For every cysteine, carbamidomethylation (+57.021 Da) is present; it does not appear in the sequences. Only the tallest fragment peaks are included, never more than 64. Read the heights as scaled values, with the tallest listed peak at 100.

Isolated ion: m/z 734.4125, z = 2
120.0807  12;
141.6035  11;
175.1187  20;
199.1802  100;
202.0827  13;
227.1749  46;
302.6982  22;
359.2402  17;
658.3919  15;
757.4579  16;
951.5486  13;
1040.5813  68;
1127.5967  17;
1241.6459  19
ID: LINSPADVLADALR
Assignment confidence: 0.99
Mods: none
Elemental formula: C64H110N18O21
Calculated mass: 1466.8093 Da
Precursor mass error: +0.8 ppm
Cleavages seen: 7 of 13
Measured neutral mass: 1466.810 Da
Order taken from the database: P5-D7, L9-D11, A12-L13
Peak annotations:
199.1802 → a2
1040.5813 → y10
227.1749 → b2
175.1187 → y1
1241.6459 → y12
1127.5967 → y11
359.2402 → y3
757.4579 → y7
658.3919 → y6
202.0827 → int(NS)

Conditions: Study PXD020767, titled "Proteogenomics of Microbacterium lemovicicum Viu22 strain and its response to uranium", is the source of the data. Sample origin: Microbacterium sp. LEw-1055. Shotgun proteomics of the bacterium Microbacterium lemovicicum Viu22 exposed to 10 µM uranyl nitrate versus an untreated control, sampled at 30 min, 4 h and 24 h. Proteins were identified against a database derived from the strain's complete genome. The proteins had been digested by trypsin. The peptides were measured on Q Exactive HF.